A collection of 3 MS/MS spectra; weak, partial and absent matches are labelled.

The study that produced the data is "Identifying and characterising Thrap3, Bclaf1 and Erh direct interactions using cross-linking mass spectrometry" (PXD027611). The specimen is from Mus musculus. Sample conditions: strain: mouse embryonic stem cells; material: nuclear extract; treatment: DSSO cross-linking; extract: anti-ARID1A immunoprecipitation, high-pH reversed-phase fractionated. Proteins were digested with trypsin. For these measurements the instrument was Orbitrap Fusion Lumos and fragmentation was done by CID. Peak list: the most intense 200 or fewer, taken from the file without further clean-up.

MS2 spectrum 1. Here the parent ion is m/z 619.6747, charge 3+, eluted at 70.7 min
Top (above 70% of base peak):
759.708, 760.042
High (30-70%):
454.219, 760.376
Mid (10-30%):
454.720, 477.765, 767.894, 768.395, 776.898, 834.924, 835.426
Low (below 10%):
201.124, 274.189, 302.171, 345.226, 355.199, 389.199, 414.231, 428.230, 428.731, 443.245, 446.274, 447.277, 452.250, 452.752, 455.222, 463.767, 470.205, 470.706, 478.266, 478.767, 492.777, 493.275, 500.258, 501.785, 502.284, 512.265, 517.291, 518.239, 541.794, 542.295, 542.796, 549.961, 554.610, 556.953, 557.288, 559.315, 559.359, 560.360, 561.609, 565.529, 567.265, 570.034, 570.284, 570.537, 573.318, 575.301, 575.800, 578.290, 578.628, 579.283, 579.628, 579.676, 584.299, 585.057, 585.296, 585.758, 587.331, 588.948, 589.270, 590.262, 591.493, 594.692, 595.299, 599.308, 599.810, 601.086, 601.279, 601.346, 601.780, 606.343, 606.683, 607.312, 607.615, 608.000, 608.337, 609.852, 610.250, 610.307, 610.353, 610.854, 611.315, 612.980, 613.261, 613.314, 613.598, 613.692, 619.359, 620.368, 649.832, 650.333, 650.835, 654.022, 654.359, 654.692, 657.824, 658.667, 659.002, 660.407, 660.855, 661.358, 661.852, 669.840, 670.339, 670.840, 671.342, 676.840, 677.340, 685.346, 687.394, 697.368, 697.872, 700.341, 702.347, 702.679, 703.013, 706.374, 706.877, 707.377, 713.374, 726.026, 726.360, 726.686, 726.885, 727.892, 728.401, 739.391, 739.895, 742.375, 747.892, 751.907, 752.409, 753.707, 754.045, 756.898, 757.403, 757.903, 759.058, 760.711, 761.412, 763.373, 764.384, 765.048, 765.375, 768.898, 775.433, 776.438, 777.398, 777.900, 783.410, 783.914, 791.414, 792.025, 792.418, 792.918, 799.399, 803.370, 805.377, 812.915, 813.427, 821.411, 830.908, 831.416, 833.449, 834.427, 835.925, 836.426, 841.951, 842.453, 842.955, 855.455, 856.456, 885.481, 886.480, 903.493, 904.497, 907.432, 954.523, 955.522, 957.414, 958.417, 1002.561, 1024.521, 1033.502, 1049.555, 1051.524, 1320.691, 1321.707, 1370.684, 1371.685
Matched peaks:
274.189: y2 +VR
345.226: y3 +A
446.274: y4 +T
559.359: y5 +L
660.407: y6 +T
775.433: y7 +D
903.493: y8 +Q
452.250: y8 2+
1002.561: y9 +V
501.785: y9 2+
685.346: b6
742.375: b7 +G
855.455: b8 +I
428.230: b8 2+
954.523: b9 +V
477.765: b9 2+
541.794: b10 2+ +Q
599.308: b11 2+ +D
649.832: b12 2+ +T
706.374: b13 2+ +L
756.898: b14 2+ +T
792.418: b15 2+ +A
841.951: b16 2+ +V
443.245: y8-H2O 2+
492.777: y9-H2O 2+
493.275: y9-NH3 2+
697.368: b13-H2O 2+
747.892: b14-H2O 2+
783.410: b15-H2O 2+
428.731: b8 2+ isotope
447.277: y4 isotope
452.752: y8 2+ isotope
478.266: b9 2+ isotope
478.767: b9 2+ 2nd isotope
502.284: y9 2+ isotope
542.295: b10 2+ isotope
542.796: b10 2+ 2nd isotope
560.360: y5 isotope
599.810: b11 2+ isotope
650.333: b12 2+ isotope
650.835: b12 2+ 2nd isotope
697.872: b13-H2O 2+ isotope
706.877: b13 2+ isotope
707.377: b13 2+ 2nd isotope
757.403: b14 2+ isotope
757.903: b14 2+ 2nd isotope
776.438: y7 isotope
783.914: b15-H2O 2+ isotope
792.918: b15 2+ isotope
842.453: b16 2+ isotope
842.955: b16 2+ 2nd isotope
856.456: b8 isotope
904.497: y8 isotope
955.522: b9 isotope
Suggested sequence: SNRPVMGIVQDTLTAVR, very strong, 99%
Theoretical neutral mass: 1855.9938 Da; Intensity explained: 20%; Cleavages seen: 11 of 16; Observed mass: 1856.002 Da

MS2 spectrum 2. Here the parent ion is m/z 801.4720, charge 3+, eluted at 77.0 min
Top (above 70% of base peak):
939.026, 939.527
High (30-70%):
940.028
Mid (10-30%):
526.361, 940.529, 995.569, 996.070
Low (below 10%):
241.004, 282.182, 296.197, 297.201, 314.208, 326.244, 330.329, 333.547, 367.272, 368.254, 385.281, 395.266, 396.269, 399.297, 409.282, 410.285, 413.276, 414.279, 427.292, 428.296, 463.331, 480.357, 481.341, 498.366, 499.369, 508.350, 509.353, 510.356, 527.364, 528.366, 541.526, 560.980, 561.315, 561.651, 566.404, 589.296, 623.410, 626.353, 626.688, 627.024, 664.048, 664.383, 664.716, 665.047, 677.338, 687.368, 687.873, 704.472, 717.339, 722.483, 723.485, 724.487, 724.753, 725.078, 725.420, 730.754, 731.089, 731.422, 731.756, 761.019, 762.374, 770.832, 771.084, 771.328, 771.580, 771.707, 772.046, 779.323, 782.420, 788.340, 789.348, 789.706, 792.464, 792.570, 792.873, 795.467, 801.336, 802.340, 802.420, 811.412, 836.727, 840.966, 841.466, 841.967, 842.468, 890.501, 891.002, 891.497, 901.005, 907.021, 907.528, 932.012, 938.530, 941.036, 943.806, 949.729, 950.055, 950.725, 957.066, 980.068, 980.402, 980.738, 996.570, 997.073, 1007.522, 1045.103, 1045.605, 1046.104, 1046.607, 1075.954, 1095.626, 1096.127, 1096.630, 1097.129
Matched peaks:
687.368: y13 2+
840.966: y16 2+ +PPL
890.501: y17 2+ +V
939.026: y18 2+ +P
995.569: y19 2+ +L
1045.103: y20 2+ +V
1095.626: y21 2+ +T
730.754: y21 3+
314.208: b3 +IVT
413.276: b4 +V
526.361: b5 +L
623.410: b6 +P
722.483: b7 +V
907.021: y18-CH4SO 2+
296.197: b3-H2O
395.266: b4-H2O
508.350: b5-H2O
704.472: b7-H2O
385.281: a4
498.366: a5
795.467: precursor-H2O 3+
409.282: internal-VLPV
297.201: b3-H2O isotope
396.269: b4-H2O isotope
410.285: internal-VLPV isotope
414.279: b4 isotope
499.369: a5 isotope
509.353: b5-H2O isotope
510.356: b5-H2O 2nd isotope
527.364: b5 isotope
528.366: b5 2nd isotope
687.873: y13 2+ isotope
723.485: b7 isotope
724.487: b7 2nd isotope
731.089: y21 3+ isotope
731.422: y21 3+ 2nd isotope
731.756: y21 3+ 3rd isotope
841.466: y16 2+ isotope
841.967: y16 2+ 2nd isotope
842.468: y16 2+ 3rd isotope
891.002: y17 2+ isotope
891.497: y17 2+ 2nd isotope
907.528: y18-CH4SO 2+ isotope
939.527: y18 2+ isotope
940.028: y18 2+ 2nd isotope
940.529: y18 2+ 3rd isotope
996.070: y19 2+ isotope
996.570: y19 2+ 2nd isotope
997.073: y19 2+ 3rd isotope
1045.605: y20 2+ isotope
1046.104: y20 2+ 2nd isotope
1046.607: y20 2+ 3rd isotope
1096.127: y21 2+ isotope
1096.630: y21 2+ 2nd isotope
1097.129: y21 2+ 3rd isotope
Suggested sequence: IVTVLPVPPLSVRPAVVM[Oxidation]QGSAR, weak, 55% / other, weak, 45%
Observed mass: 2401.394 Da

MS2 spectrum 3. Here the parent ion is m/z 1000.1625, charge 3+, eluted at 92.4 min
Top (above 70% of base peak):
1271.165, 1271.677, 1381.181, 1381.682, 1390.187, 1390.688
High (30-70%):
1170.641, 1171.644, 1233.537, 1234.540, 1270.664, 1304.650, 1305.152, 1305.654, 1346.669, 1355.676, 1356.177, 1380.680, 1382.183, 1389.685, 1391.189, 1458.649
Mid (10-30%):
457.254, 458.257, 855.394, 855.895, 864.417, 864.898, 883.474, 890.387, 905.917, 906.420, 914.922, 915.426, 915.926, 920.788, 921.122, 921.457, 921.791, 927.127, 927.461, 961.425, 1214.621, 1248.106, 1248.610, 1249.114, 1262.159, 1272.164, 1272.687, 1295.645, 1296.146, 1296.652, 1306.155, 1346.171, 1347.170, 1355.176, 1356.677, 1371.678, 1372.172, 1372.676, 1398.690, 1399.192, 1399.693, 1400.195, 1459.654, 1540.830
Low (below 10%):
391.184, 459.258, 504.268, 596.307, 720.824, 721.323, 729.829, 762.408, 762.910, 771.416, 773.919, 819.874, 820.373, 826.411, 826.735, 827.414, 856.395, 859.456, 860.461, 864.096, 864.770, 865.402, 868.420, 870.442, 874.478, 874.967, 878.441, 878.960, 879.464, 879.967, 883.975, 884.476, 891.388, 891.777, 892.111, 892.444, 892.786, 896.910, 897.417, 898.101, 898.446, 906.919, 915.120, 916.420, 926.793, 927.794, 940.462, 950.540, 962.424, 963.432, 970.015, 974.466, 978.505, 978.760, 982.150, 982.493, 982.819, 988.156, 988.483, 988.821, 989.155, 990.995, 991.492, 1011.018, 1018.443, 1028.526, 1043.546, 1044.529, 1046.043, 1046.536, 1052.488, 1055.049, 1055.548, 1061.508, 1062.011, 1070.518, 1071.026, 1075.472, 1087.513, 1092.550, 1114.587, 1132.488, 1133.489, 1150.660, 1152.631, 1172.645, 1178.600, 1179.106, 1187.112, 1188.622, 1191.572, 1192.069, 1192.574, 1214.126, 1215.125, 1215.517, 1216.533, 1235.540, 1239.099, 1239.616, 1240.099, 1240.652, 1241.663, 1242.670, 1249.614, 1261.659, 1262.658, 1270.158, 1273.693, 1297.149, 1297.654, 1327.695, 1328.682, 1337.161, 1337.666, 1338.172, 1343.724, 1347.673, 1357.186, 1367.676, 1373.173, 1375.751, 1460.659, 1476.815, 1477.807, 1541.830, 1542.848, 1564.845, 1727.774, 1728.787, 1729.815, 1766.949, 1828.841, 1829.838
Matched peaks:
391.184: y4
504.268: y5 +L
859.456: y8 +NQL
1170.641: y11 +PTL
1540.830: y15
890.387: b11
961.425: b12 +A
1018.443: b13 +G
1075.472: b14 +G
1132.488: b15 +G
1233.537: b16 +T
1458.649: b18 +PQ
1727.774: b21 +PTA
1828.841: b22 +T
1152.631: y11-H2O
1215.517: b16-H2O
596.307: internal-PQPTAT
860.461: y8 isotope
891.388: b11 isotope
962.424: b12 isotope
963.432: b12 2nd isotope
1133.489: b15 isotope
1171.644: y11 isotope
1172.645: y11 2nd isotope
1234.540: b16 isotope
1235.540: b16 2nd isotope
1459.654: b18 isotope
1460.659: b18 2nd isotope
1541.830: y15 isotope
1728.787: b21 isotope
1829.838: b22 isotope
Suggested sequence: FGAMGGGGPSAAGGGTPQPTATPTLNQLLTSPS, strong, 90%
Theoretical neutral mass: 2997.4502 Da; Intensity explained: 16%; Cleavages seen: 12 of 32; Observed mass: 2997.466 Da